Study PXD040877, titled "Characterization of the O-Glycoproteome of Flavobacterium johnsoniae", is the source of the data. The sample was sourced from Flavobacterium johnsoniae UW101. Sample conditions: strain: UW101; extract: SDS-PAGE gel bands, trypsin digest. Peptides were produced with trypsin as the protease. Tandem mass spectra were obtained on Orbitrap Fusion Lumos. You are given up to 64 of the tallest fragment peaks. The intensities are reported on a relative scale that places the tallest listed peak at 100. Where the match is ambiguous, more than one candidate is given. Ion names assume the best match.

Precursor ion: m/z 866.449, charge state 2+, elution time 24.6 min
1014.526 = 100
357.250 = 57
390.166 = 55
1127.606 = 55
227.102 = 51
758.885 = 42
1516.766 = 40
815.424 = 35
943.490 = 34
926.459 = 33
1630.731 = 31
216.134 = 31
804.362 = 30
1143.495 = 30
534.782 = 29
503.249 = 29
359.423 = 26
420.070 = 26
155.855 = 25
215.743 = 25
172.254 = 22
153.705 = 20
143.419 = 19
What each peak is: y3 = 357.250, y8 = 815.424, y9 = 943.490, y10 = 1014.526, y11 = 1127.606, y14 = 1516.766, y14++ = 758.885, b2 = 216.134, y9-NH3 = 926.459, int. PE = 227.102, int. PEY = 390.166, int. PEYL = 503.249
Suggested sequence: SKPEYLAQGDNATPIK
Estimated confidence: 90%
Runners-up: none
Modifications: none
Calculated monoisotopic mass: 1730.8839 Da
Intensity explained: 66%
Backbone bonds with an ion: 6 of 15
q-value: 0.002
Taxon: Flavobacterium johnsoniae
Termini: one end was not made by the enzyme